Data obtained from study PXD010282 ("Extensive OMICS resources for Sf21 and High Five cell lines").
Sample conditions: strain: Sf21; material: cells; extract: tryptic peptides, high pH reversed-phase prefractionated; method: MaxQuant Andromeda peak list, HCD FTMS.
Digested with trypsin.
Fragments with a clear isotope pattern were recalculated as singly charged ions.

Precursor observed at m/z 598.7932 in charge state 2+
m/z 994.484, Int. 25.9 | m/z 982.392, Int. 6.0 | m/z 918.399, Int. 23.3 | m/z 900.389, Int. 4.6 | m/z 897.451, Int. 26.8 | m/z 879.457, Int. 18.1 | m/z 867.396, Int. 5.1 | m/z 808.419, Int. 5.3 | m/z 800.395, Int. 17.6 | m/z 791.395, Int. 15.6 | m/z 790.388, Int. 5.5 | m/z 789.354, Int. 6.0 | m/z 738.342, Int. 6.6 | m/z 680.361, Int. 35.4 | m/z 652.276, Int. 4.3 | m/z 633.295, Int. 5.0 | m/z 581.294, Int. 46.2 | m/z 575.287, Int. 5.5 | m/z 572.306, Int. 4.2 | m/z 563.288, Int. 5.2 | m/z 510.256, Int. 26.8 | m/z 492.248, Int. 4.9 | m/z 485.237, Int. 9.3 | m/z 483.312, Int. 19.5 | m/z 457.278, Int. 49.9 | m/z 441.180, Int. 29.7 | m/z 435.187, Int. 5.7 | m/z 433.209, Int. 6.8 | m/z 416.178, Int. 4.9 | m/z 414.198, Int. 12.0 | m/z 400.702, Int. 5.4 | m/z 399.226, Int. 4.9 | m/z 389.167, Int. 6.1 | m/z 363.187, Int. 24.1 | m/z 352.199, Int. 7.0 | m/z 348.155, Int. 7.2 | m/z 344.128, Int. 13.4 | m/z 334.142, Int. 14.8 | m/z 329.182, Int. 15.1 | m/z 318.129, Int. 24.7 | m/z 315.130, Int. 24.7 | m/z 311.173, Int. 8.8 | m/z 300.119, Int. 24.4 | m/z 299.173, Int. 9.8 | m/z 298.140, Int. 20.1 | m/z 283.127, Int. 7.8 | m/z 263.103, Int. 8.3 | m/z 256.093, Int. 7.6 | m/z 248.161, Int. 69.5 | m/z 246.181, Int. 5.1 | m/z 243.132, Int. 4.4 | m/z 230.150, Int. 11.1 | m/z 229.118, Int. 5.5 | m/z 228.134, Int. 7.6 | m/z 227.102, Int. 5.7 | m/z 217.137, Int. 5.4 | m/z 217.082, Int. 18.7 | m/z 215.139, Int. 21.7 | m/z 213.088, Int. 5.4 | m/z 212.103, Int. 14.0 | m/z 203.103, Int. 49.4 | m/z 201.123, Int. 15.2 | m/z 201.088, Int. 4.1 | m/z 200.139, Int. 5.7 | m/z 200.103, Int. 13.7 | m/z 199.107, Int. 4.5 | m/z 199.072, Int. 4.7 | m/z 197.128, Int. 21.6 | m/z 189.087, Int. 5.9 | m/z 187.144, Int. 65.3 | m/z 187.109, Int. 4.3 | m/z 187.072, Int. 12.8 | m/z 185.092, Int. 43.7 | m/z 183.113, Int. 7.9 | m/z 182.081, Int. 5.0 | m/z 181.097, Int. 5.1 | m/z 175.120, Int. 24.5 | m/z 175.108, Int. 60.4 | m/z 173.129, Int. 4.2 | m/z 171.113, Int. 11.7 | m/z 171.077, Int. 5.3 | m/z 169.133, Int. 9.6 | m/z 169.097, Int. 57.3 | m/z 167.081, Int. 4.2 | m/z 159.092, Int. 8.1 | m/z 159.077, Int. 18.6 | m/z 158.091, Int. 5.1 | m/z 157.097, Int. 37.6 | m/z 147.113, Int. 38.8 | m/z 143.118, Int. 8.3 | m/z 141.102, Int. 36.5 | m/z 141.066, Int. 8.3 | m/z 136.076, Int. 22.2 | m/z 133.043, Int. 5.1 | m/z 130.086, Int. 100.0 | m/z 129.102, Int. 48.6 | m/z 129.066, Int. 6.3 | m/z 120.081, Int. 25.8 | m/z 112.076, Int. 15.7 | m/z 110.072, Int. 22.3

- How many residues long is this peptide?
  Residues: 11.

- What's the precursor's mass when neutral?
  1195.572 Da; that is (m/z − 1.00728) times 2.

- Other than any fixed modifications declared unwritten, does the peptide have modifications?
  No modification to report.

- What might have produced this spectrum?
  TTDAQVAFDTK (confidence 99%)

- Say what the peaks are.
  120.081 (Imm-F), 129.102 (y1-18), 130.086 (y1-17), 147.113 (y1), 175.108 (a2), 185.092 (b2-18), 203.103 (b2), 230.150 (y2-18), 248.161 (y2), 299.173 (internal AQV), 300.119 (b3-18), 315.130 (internal DAQ), 318.129 (b3), 334.142 (internal AFD), 363.187 (y3), 389.167 (b4), 414.198 (internal DAQV), 416.178 (internal TDAQ), 433.209 (internal VAFD), 435.187 (internal AFDT), 492.248 (y4-18), 510.256 (y4), 563.288 (y5-18), 581.294 (y5), 680.361 (y6), 791.395 (y7-17), 808.419 (y7), 879.457 (y8), 994.484 (y9)